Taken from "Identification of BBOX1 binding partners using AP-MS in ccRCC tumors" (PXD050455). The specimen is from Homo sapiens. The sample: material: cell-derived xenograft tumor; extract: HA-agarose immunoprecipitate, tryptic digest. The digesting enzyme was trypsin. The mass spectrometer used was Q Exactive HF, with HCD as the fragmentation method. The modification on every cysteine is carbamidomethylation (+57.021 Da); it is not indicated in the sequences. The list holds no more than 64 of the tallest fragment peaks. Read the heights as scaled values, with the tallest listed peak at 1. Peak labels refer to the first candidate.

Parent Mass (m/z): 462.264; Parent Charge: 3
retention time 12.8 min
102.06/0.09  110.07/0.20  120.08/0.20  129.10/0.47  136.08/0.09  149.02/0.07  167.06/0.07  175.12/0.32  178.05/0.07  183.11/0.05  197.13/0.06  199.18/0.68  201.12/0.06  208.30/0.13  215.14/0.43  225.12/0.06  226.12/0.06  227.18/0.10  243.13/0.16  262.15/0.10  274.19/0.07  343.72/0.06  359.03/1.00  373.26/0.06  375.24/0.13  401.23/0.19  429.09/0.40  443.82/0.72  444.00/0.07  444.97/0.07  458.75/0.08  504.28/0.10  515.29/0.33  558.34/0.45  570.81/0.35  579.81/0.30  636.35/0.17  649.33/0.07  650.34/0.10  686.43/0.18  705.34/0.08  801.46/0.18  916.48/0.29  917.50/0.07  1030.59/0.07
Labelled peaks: 102.06 = imm(E); 175.12 = y1; 199.18 = a2; 215.14 = IE-28 internal; 225.12 = IE-18 internal; 227.18 = b2; 243.13 = IE internal; 274.19 = y2; 343.72 = y6^2; 373.26 = y3; 401.23 = y7^2; 458.75 = y8^2; 515.29 = y9^2; 558.34 = y5; 570.81 = y10-18^2; 579.81 = y10^2; 636.35 = y11^2; 686.43 = y6; 801.46 = y7; 916.48 = y8
Assignment: IIELDDKGQVVR (prob. 0.99)
Share of listed intensity explained: 50% | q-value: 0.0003 | Protein match: Gamma-butyrobetaine dioxygenase (BBOX1, O75936) | Residues: 277-288 | Order not fixed by the main ion series: G8-Q9